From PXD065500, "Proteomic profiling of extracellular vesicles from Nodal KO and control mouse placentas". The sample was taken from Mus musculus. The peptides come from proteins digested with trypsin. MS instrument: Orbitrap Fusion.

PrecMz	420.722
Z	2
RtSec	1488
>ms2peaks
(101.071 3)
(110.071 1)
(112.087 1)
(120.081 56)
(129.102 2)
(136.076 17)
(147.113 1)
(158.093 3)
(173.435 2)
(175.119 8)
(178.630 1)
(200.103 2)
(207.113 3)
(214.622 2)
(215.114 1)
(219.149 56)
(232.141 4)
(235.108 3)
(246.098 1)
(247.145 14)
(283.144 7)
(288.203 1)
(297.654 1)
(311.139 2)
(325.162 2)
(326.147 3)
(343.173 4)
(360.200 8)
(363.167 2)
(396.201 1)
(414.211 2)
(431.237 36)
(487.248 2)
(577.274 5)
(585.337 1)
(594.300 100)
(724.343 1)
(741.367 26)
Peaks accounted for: 175.119 (y1), 232.141 (y2), 360.200 (y3), 431.237 (y4), 594.300 (y5), 297.654 (y5²⁺), 741.367 (y6), 247.145 (b2), 158.093 (y1-NH3), 215.114 (y2-NH3), 343.173 (y3-NH3), 414.211 (y4-NH3), 577.274 (y5-NH3), 724.343 (y6-NH3), 219.149 (a2), 200.103 (int AQ), 207.113 (int YA-CO), 235.108 (int YA), 283.144 (int FY-CO), 311.139 (int FY), 363.167 (int YAQ), 101.071 (imm(Q)), 112.087 (imm(R-NH3)), 120.081 (imm(F)), 136.076 (imm(Y))
Plausible peptides: {"VFYAQGR": "very strong"}
Modified residues: none | Theoretical neutral mass: 839.4290 Da | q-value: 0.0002 | Organism: Mus musculus